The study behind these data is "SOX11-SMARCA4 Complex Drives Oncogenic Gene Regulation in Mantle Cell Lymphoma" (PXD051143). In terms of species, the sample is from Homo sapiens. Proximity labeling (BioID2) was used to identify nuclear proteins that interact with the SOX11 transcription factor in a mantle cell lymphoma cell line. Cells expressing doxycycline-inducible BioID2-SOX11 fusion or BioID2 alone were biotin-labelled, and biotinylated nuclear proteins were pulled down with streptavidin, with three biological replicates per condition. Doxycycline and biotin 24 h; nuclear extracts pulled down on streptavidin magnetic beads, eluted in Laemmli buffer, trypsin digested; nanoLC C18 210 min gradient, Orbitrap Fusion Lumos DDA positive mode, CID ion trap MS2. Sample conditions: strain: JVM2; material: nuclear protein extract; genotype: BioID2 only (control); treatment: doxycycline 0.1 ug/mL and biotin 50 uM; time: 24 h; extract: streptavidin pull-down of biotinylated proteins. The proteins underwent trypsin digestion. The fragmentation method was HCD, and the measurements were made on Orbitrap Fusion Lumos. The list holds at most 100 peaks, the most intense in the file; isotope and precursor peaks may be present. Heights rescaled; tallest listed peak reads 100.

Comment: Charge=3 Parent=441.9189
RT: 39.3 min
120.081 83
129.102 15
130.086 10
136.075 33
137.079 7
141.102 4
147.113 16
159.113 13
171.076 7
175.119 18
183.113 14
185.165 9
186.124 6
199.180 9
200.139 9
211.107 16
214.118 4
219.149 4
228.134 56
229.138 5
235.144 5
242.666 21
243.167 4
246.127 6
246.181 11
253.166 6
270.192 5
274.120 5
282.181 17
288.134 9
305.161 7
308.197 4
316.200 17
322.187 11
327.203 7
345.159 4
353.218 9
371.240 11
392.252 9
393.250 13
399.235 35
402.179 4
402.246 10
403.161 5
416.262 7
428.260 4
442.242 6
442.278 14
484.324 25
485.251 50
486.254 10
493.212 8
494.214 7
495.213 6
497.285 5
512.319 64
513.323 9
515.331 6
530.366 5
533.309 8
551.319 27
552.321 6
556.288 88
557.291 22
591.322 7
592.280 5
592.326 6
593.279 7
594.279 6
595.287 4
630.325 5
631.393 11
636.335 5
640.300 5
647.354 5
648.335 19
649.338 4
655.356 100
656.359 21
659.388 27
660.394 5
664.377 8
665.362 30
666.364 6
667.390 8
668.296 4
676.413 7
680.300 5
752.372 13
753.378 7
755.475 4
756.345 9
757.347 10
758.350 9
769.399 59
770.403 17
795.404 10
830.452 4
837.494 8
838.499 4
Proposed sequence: LRQ(+0.98)IFNGTFVK
Estimated confidence: high, 99%
Next best: none found
Modifications: deamidation on Q3 | Chemical formula: C62H98N16O16 | Precursor error: +0.2 ppm | Matched intensity: 33% | Bonds covered: 9 of 10 | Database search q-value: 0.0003 | Measured neutral mass: 1322.735 Da | Residues the ladder does not order: L1-R2
Peak annotations:
mz,ion
120.08,imm. F
129.10,y1-H2O
130.09,y1-NH3
147.11,y1
246.18,y2
253.17,b2-NH3
270.19,b2
371.24,a3
393.25,y3
399.24,b3
484.32,a4
512.32,b4
513.32,b4 isotope
533.31,y5-H2O
551.32,y5
552.32,y5 isotope
631.39,a5
647.35,y6-H2O
648.34,y6-NH3
649.34,y6-NH3 isotope
659.39,b5
660.39,b5 isotope
665.36,y6
666.36,y6 isotope
795.40,y7-NH3
830.45,b7